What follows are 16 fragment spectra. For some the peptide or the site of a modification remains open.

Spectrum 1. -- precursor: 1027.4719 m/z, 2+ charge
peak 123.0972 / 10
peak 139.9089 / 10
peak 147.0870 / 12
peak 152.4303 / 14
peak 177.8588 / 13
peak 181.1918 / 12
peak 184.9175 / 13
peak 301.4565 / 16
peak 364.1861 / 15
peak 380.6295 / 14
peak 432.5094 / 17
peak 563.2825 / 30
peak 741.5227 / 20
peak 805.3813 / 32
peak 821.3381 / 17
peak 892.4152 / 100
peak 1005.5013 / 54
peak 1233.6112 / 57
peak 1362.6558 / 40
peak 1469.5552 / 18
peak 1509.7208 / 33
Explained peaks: 563.2825 y5; 805.3813 y7 +NQ; 892.4152 y8 +S; 1005.5013 y9 +L; 1233.6112 y11 +DL; 1362.6558 y12 +E; 1509.7208 y13 +F; 821.3381 b7
Best candidate: VSENDFEDLLSNQGFSSR[Label:13C(6)15N(4)] [90%]
Formula: C80[13C]6H130N20[15N]4O34
Intensity explained: 67%
Bond coverage: 7 of 17
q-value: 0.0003

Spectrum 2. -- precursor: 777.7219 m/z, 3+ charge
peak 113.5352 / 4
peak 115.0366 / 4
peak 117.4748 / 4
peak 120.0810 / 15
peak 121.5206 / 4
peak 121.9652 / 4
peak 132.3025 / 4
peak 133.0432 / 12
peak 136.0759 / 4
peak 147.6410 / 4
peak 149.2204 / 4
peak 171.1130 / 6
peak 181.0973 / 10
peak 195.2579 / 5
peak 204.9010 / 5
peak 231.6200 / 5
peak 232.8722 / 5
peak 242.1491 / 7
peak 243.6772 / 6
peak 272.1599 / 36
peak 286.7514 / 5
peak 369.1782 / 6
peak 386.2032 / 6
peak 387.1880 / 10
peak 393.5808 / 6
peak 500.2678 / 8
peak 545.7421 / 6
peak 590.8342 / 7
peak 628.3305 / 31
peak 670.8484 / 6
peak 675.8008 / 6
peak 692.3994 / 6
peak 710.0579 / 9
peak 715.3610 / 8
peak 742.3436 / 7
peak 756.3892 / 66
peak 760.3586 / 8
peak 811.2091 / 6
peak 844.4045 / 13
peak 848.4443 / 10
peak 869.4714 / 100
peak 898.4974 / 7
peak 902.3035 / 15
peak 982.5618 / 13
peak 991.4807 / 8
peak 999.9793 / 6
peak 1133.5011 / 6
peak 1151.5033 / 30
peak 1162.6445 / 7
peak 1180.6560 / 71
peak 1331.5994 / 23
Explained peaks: 272.1599 y2 +SR[Label:13C(6)15N(4)]; 387.1880 y3 +D; 500.2678 y4 +L; 628.3305 y5 +Q; 756.3892 y6 +Q; 869.4714 y7 +L; 982.5618 y8 +I; 1180.6560 y10 +PT; 590.8342 y10²⁺; 670.8484 y11²⁺ +C[Carbamidomethyl]; 171.1130 b2 +IG; 715.3610 b7; 844.4045 b8 +E; 991.4807 b9 +F; 1151.5033 b10 +C[Carbamidomethyl]; 369.1782 y3-H2O; 1162.6445 y10-H2O; 1133.5011 b10-H2O; 1331.5994 b12-H2O; 242.1491 int. LQ; 120.0810 Imm-F; 133.0432 Imm-C(cam)
Best candidate: IGSSELQEFC[Carbamidomethyl]PTILQQLDSR[Label:13C(6)15N(4)] [99%]
Formula: C93[13C]6H161N23[15N]4O35S
Intensity explained: 74%
Bond coverage: 12 of 19
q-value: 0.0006

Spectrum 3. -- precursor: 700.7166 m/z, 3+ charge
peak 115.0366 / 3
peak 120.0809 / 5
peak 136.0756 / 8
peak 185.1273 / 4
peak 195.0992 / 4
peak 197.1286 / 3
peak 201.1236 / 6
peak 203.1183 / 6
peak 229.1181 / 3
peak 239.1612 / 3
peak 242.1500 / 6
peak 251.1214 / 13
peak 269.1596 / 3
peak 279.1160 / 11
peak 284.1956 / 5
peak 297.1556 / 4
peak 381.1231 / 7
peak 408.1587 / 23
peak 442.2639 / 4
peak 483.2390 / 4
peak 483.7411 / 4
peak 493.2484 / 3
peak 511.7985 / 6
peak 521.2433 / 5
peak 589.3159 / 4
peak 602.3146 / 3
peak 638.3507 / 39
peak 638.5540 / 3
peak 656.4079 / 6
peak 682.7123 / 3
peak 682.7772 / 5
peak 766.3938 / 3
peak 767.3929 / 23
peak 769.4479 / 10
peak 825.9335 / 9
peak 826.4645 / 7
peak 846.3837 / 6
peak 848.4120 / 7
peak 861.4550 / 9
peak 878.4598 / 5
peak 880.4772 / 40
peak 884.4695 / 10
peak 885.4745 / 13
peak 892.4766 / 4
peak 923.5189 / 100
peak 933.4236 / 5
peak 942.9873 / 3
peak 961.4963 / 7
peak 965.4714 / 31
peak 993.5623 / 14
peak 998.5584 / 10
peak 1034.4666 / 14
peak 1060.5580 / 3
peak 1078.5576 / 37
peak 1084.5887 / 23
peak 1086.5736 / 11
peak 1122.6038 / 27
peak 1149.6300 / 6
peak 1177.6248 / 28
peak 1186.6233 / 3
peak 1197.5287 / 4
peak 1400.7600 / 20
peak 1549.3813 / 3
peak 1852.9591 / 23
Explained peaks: 185.1273 y1 +R[Label:13C(6)15N(4)]; 242.1500 y2 +G; 442.2639 y4 +SI; 769.4479 y7 +DIV; 826.4645 y8 +G; 923.5189 y9 +P; 511.7985 y10²⁺ +V; 965.4714 b8; 483.2390 b8²⁺; 1078.5576 b9 +I; 1177.6248 b10 +V; 589.3159 b10²⁺; 1149.6300 a10; 483.7411 b8²⁺ M+1
Best candidate: WR[Label:13C(6)15N(4)]PIASDEIVPGDIVSIGR[Label:13C(6)15N(4)] [90%]
Formula: C81[13C]12H150N18[15N]8O28
Intensity explained: 35%
Bond coverage: 8 of 18
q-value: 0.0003

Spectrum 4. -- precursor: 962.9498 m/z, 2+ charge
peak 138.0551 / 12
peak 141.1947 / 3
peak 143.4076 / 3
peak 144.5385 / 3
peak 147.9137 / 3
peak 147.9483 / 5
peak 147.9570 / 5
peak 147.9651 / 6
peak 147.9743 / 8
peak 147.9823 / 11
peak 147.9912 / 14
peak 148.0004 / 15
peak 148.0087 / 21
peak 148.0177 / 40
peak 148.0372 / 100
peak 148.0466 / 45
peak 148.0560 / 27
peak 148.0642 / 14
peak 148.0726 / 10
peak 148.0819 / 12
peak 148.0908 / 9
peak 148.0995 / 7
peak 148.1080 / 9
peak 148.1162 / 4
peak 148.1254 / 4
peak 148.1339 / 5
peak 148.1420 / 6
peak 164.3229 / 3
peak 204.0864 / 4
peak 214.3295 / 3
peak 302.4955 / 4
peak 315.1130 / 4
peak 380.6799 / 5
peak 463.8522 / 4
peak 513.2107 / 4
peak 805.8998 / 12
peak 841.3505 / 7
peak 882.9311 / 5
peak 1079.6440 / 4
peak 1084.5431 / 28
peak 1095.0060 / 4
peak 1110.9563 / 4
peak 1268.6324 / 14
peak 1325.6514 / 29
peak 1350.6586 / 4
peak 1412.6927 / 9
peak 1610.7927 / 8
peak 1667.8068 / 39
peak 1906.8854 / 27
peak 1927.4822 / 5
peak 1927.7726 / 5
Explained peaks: 1084.5431 y10; 1268.6324 y12 +PS; 1325.6514 y13 +G; 1412.6927 y14 +S; 1610.7927 y16 +PT; 805.8998 y16²⁺; 1667.8068 y17 +G; 882.9311 y18²⁺ +P; 315.1130 b3 +C[Carbamidomethyl]PG; 513.2107 b5 +PT; 841.3505 b9
Best candidate: C[Carbamidomethyl]PGPTSGPSPGTNLSGC[Carbamidomethyl]IR[Label:13C(6)15N(4)] [90%]
Formula: C71[13C]6H127N21[15N]4O28S2
Intensity explained: 25%
Bond coverage: 7 of 18
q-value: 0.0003

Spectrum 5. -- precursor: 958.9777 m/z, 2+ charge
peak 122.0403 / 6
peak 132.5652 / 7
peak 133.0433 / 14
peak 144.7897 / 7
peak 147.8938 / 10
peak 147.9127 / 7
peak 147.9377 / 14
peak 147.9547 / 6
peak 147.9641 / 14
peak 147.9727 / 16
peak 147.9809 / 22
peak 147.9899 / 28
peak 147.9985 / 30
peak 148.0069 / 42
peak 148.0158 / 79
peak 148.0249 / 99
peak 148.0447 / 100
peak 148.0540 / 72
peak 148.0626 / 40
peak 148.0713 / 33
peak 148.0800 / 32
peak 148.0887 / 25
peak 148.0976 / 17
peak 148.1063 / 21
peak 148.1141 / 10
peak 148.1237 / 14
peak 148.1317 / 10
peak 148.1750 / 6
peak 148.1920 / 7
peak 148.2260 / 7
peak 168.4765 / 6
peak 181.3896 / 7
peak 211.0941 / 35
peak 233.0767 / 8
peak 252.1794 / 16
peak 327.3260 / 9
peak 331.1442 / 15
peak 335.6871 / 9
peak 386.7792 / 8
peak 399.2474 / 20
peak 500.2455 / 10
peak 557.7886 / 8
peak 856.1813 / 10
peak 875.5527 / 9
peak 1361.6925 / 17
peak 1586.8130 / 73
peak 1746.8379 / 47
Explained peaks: 252.1794 y2 +PK[Label:13C(6)15N(2)]; 399.2474 y3 +F; 1361.6925 y11; 1586.8130 y13 +PQ; 1746.8379 y14 +C[Carbamidomethyl]; 331.1442 b3 +VAC[Carbamidomethyl]; 133.0433 Imm-C(cam)
Best candidate: VAC[Carbamidomethyl]PQC[Carbamidomethyl]NAEYLIVFPK[Label:13C(6)15N(2)] [60%]

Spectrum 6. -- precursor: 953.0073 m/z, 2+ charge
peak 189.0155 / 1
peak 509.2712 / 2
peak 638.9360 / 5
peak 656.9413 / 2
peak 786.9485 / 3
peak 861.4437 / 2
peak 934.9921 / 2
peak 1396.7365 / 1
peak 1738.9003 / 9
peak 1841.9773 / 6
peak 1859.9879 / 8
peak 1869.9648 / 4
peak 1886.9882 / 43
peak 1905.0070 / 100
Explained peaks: 1396.7365 y11; 1738.9003 y14 +NLD; 509.2712 b4; 861.4437 y14-NH3²⁺; 1905.0070 prec
Best candidate: R[Label:13C(6)15N(4)]NLDIER[Label:13C(6)15N(4)]PTYTNLNR[Label:13C(6)15N(4)] [60%]

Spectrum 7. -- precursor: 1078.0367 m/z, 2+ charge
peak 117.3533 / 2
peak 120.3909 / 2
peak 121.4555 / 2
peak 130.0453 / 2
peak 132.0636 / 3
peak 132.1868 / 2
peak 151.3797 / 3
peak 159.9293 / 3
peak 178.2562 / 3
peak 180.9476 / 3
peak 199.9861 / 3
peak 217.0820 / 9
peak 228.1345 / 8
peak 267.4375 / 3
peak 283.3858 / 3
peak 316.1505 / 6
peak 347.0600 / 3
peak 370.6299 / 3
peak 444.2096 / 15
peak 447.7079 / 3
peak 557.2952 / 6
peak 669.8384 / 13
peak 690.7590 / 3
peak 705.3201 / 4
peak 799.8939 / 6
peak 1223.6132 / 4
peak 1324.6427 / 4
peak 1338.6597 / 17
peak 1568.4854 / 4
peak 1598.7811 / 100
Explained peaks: 1338.6597 y12; 669.8384 y12²⁺; 1598.7811 y14 +PY; 799.8939 y14²⁺; 217.0820 b2 +SE; 316.1505 b3 +V; 444.2096 b4 +Q; 557.2952 b5 +I; 228.1345 int. VQ
Best candidate: SEVQIPYPLSENNQVQSGR[Label:13C(6)15N(4)] [90%]
Formula: C85[13C]6H145N23[15N]4O33
Intensity explained: 74%
Bond coverage: 5 of 18
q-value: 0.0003

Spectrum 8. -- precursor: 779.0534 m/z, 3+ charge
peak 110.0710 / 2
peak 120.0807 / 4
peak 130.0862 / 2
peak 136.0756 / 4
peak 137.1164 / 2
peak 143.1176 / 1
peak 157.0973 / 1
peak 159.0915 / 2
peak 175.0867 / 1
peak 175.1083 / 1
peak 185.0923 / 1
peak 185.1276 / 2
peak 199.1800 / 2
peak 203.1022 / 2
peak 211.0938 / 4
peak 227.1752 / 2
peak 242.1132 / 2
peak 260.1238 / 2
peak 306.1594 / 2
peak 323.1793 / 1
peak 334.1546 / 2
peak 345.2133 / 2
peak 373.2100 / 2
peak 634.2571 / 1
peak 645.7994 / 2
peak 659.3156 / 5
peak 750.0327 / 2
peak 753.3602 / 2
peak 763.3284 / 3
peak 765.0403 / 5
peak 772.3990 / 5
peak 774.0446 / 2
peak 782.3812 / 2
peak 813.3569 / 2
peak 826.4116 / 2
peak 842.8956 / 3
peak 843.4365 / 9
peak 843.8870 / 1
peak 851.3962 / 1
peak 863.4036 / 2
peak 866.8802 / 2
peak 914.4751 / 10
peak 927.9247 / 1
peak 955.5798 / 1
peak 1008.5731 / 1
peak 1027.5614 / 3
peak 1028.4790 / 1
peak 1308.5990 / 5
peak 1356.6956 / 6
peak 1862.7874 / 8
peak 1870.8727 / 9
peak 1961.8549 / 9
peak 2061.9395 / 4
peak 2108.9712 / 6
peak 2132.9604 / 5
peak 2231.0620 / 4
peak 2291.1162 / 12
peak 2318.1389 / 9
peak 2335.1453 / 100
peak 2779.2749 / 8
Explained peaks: 185.1276 y1 +R[Label:13C(6)15N(4)]; 659.3156 y5; 772.3990 y6 +L; 843.4365 y7 +A; 914.4751 y8 +A; 1027.5614 y9 +I; 323.1793 b3 +DK[Label:13C(6)15N(2)]A; 1308.5990 b12; 782.3812 b15²⁺ +IAA; 826.4116 y7-NH3; 645.7994 b12-H2O²⁺; 2335.1453 prec
Best candidate: DK[Label:13C(6)15N(2)]APGQLEC[Carbamidomethyl]ETAIAALNSC[Carbamidomethyl]LR[Label:13C(6)15N(4)] [90%]
Formula: C83[13C]12H161N23[15N]6O34S2
Intensity explained: 49%
Bond coverage: 7 of 20
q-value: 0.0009

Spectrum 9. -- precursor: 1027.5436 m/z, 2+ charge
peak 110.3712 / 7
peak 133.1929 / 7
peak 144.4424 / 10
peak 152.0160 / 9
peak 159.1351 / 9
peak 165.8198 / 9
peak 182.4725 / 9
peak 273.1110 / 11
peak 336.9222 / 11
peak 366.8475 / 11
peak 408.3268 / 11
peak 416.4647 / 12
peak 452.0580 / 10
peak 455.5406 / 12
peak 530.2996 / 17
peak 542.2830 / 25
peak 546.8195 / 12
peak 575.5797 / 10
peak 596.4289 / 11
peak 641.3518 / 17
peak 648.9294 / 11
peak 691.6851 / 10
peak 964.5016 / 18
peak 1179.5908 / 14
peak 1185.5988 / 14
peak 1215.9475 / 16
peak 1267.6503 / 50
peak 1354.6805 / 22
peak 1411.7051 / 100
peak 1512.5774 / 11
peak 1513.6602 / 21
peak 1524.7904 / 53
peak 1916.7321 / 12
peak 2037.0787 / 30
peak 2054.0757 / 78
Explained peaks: 542.2830 y4; 641.3518 y5 +V; 1267.6503 y12; 1354.6805 y13 +S; 1411.7051 y14 +G; 1524.7904 y15 +L; 530.2996 b5; 2054.0757 prec
Best candidate: LPFTALGSGQDAALAVLEDR[Label:13C(6)15N(4)] [90%]
Formula: C84[13C]6H146N20[15N]4O30
Intensity explained: 52%
Bond coverage: 6 of 19
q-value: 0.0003

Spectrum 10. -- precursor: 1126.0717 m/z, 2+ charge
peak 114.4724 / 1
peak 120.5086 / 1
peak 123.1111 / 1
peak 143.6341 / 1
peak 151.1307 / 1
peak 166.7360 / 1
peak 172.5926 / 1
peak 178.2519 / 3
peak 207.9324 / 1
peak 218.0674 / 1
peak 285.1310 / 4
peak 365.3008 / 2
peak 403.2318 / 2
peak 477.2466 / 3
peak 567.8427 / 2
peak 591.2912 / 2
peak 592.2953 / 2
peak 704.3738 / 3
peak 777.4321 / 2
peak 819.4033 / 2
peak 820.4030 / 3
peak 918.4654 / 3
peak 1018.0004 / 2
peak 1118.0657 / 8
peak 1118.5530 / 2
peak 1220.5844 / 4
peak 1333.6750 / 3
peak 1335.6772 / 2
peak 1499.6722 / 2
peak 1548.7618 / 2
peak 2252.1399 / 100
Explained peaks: 1220.5844 y10; 1333.6750 y11 +L; 918.4654 b8
Best candidate: AHQVTTR[Label:13C(6)15N(4)]NLSLAVSDC[Carbamidomethyl]FWK[Label:13C(6)15N(2)] [45%]

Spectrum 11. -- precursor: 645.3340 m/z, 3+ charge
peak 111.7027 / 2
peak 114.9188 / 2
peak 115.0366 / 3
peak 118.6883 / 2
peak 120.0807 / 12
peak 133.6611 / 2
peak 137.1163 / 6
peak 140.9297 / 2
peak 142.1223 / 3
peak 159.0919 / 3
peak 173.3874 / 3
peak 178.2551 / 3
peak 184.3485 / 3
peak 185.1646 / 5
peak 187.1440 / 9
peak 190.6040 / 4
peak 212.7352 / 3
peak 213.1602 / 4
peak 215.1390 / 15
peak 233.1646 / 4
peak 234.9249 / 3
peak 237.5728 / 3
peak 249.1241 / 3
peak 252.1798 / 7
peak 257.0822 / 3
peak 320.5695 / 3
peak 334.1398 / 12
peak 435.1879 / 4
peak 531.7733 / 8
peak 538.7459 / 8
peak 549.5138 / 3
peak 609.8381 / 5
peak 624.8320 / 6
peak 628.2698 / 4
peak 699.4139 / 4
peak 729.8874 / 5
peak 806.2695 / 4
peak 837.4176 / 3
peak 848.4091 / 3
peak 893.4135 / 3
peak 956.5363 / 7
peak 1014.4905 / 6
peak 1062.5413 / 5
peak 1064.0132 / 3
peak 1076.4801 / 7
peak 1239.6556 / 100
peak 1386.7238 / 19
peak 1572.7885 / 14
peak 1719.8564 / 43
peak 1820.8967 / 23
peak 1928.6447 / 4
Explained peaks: 252.1798 y2 +PK[Label:13C(6)15N(2)]; 956.5363 y8; 1239.6556 y11 +PGE; 1386.7238 y12 +F; 1572.7885 y14 +DA; 1719.8564 y15 +F; 1820.8967 y16 +T; 215.1390 b2 +IT; 137.1163 y1-H2O; 187.1440 a2; 249.1241 int. TF; 334.1398 int. FDA; 435.1879 int. TFDA; 120.0807 Imm-F
Best candidate: ITFDAFPGEPDK[Label:13C(6)15N(2)]ELNPK[Label:13C(6)15N(2)] [85%]
Formula: C76[13C]12H132N16[15N]4O28
Intensity explained: 66%
Bond coverage: 7 of 16
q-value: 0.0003

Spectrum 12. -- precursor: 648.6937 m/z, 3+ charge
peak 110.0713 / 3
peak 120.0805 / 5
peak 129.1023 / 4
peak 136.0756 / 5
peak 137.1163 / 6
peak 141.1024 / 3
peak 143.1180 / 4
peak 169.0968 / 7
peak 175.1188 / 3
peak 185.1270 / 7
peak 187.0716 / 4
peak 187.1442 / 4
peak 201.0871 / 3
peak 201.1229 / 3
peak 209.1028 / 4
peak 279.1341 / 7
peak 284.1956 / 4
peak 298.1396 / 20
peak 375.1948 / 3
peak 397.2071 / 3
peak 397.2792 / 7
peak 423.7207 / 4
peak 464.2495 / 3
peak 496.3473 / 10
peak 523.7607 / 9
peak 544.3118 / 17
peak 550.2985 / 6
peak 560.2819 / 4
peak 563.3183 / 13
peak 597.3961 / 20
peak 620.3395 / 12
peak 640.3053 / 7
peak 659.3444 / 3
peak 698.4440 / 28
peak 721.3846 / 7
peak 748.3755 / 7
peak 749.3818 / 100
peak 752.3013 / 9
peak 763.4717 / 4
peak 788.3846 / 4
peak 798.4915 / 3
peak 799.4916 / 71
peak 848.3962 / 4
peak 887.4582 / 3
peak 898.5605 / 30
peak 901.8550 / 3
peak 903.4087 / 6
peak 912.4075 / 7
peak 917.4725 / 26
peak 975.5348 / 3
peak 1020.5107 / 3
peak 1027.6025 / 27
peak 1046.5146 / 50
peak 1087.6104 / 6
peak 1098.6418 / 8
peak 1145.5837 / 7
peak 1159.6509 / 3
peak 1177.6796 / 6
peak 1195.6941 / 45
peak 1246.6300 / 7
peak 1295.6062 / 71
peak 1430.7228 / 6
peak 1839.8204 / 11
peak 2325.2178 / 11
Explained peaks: 185.1270 y1 +R[Label:13C(6)15N(4)]; 284.1956 y2 +V; 397.2792 y3 +L; 496.3473 y4 +V; 597.3961 y5 +T; 698.4440 y6 +T; 799.4916 y7 +T; 898.5605 y8 +V; 1027.6025 y9 +E; 1098.6418 y10 +A; 1195.6941 y11 +P; 464.2495 b4; 563.3183 b5 +V; 620.3395 b6 +G; 749.3818 b7 +E; 375.1948 b7²⁺; 423.7207 b8²⁺ +P; 917.4725 b9 +A; 1046.5146 b10 +E; 523.7607 b10²⁺; 1145.5837 b11 +V; 1246.6300 b12 +T; 1177.6796 y11-H2O; 279.1341 b2-NH3; 1430.7228 b14-H2O; 721.3846 a7; 141.1024 int. PA-CO; 169.0968 int. PA; 187.0716 int. GE; 201.0871 int. AE; 201.1229 int. VT; 298.1396 int. EPA; 397.2071 int. EPAV
Best candidate: R[Label:13C(6)15N(4)]EPAVGEPAEVTTTVLVR[Label:13C(6)15N(4)] [99%]
Formula: C71[13C]12H142N16[15N]8O28
Intensity explained: 71%
Bond coverage: 14 of 17
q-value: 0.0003

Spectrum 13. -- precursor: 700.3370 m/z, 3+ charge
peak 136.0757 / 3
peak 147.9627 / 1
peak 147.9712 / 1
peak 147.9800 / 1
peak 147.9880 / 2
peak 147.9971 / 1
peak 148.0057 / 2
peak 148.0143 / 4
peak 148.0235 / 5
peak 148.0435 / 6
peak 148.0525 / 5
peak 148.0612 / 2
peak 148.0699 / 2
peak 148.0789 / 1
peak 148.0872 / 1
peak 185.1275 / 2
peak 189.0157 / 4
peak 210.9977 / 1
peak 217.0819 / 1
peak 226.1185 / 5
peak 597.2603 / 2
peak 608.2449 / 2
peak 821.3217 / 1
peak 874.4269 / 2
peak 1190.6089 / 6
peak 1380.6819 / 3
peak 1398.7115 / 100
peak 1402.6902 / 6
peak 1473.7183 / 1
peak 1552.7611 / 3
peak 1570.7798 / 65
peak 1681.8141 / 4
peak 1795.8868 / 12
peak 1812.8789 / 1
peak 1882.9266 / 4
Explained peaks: 185.1275 y1 +R[Label:13C(6)15N(4)]; 1190.6089 y9; 1402.6902 y11 +PD; 1473.7183 y12 +A; 1570.7798 y13 +P; 1795.8868 y15 +PQ; 1882.9266 y16 +S; 217.0819 b2 +SE; 1552.7611 y13-H2O; 1681.8141 y14-NH3
Best candidate: SESPQPAPDWGSQR[Label:13C(6)15N(4)]PFHR[Label:13C(6)15N(4)] [90%]
Formula: C79[13C]12H131N21[15N]8O28
Intensity explained: 39%
Bond coverage: 7 of 17
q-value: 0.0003

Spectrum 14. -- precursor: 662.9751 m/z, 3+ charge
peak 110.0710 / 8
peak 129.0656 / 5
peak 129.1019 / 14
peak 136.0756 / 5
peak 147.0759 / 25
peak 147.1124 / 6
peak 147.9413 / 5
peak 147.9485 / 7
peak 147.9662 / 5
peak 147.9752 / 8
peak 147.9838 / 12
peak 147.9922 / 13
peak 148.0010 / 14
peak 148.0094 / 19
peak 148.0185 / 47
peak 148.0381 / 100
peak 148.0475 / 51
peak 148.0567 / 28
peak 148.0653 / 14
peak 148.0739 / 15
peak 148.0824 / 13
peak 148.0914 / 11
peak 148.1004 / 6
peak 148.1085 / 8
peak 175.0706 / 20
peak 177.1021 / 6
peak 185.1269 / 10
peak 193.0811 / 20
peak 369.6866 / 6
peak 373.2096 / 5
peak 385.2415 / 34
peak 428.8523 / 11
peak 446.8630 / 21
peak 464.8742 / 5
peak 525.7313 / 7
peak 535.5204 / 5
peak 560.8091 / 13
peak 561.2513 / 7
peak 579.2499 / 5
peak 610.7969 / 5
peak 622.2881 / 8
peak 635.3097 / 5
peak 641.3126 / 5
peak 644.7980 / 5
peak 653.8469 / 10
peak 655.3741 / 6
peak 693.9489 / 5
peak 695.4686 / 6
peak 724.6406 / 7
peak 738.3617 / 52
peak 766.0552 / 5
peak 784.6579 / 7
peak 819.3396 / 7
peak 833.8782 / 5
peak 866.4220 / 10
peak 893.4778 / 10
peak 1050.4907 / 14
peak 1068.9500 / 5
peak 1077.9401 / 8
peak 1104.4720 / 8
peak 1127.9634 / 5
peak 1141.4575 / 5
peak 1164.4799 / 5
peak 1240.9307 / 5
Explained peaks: 185.1269 y1 +R[Label:13C(6)15N(4)]; 641.3126 y5; 738.3617 y6 +P; 369.6866 y6²⁺; 866.4220 y7 +Q; 525.7313 b11²⁺; 561.2513 b12²⁺ +A; 1104.4720 b12-NH3
Best candidate: QGSK[Label:13C(6)15N(2)]DPAEGDGAQPEETPR[Label:13C(6)15N(4)] [80%]

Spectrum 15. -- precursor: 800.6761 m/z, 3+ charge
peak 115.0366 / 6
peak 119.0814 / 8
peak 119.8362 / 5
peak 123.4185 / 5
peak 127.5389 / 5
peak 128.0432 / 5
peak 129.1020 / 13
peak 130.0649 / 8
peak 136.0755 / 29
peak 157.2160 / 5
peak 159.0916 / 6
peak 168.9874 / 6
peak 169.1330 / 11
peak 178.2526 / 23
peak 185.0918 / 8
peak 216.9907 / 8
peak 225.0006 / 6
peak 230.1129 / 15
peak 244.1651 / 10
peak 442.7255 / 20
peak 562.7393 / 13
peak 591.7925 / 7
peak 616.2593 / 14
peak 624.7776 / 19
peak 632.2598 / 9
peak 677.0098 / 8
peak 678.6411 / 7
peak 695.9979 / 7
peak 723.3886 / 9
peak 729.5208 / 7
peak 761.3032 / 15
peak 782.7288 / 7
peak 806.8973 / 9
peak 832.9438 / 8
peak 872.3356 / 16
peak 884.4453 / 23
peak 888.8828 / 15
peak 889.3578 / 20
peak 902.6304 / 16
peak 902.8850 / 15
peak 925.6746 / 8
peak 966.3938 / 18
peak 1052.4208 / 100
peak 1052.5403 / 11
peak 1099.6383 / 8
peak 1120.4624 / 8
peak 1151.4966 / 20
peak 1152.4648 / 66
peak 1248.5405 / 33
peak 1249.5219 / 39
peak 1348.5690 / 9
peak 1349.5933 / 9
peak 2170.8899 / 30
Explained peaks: 632.2598 y5; 761.3032 y6 +E; 889.3578 y7 +Q; 1052.4208 y8 +Y; 1151.4966 y9 +V; 1248.5405 y10 +P; 624.7776 y10²⁺; 2170.8899 y18; 230.1129 b2 +TQ; 966.3938 b9; 1152.4648 b10 +W; 1249.5219 b11 +P; 1348.5690 b12 +V; 872.3356 y7-NH3; 616.2593 b11-H2O²⁺; 136.0755 Imm-Y; 159.0916 Imm-W
Best candidate: TQSGNHPEDWPVYQEGC[Carbamidomethyl]MEK[Label:13C(6)15N(2)] [90%]
Formula: C95[13C]6H146N26[15N]2O36S2
Intensity explained: 57%
Bond coverage: 8 of 19
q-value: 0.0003

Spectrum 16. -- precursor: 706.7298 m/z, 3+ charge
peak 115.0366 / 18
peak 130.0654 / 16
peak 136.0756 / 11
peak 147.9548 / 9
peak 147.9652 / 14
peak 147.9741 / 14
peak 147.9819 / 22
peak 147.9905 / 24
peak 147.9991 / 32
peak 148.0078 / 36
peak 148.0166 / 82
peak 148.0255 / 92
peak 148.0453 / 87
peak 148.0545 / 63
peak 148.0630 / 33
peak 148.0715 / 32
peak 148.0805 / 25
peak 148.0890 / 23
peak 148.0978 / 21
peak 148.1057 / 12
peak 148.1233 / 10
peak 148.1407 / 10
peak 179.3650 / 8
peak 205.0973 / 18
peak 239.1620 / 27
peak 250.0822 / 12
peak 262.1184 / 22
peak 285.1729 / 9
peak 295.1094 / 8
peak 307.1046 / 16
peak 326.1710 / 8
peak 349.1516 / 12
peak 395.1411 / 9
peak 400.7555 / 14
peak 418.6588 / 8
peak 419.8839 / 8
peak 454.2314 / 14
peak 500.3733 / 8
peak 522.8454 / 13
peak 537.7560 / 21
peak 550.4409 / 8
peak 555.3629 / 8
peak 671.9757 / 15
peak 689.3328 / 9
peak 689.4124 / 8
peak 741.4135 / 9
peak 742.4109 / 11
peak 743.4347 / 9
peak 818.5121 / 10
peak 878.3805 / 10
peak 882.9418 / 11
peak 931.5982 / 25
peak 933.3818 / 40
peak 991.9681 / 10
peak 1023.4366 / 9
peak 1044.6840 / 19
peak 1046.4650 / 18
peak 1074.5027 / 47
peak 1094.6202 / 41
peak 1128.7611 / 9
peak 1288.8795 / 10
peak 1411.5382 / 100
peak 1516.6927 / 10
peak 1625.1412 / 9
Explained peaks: no assignments
Best candidate: no confident match

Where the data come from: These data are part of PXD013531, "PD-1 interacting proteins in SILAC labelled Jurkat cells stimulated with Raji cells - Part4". Organism: Homo sapiens. Proteolytic enzyme: trypsin. Spectra were acquired on Orbitrap Fusion Lumos. The peak lists were processed by MaxQuant, which moves fragments of known charge to their 1+ m/z.